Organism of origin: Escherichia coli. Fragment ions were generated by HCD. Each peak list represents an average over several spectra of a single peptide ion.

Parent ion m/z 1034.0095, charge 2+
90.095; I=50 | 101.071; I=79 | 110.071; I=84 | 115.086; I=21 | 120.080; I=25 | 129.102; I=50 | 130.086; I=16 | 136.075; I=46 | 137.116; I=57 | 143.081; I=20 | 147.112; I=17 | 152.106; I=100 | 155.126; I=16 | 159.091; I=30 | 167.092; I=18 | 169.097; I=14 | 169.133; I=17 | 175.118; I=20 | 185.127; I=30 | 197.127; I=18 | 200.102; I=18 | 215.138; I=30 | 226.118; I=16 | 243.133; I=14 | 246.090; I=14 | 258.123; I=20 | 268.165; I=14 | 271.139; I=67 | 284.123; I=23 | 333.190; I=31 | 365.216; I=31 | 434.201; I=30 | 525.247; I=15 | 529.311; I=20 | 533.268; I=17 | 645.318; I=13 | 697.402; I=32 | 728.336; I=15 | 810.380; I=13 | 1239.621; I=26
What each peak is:
- 147.11: y1 +K
- 333.19: y2 +W
- 529.31: y3 +K[Crotonyl]
- 697.40: y5 +PA
- 1239.62: y10
- 143.08: b2 +AA
- 271.14: b3 +Q
- 434.20: b4 +Y
- 533.27: b5 +V
- 129.10: y1-H2O
- 130.09: y1-NH3
- 810.38: b8-H2O
- 115.09: a2
- 284.12: internal PGE
- 365.22: internal PAK[Crotonyl]
- 525.25: internal C[Carbamidomethyl]PAK[Crotonyl]
- 101.07: immonium Q
- 110.07: immonium H
- 136.08: immonium Y
- 159.09: immonium W
Leading candidate: AAQYVASHPGEVC[Carbamidomethyl]PAK[Crotonyl]WK (strong)
Intensity explained: 56%
Bonds covered: 9 of 17
Protein match: Alkyl hydroperoxide reductase C (ahpC, P0AE08)
Location: 154-171
Species: Escherichia coli
Residues the ladder does not order: A6-H8, P9-C13, P14-A15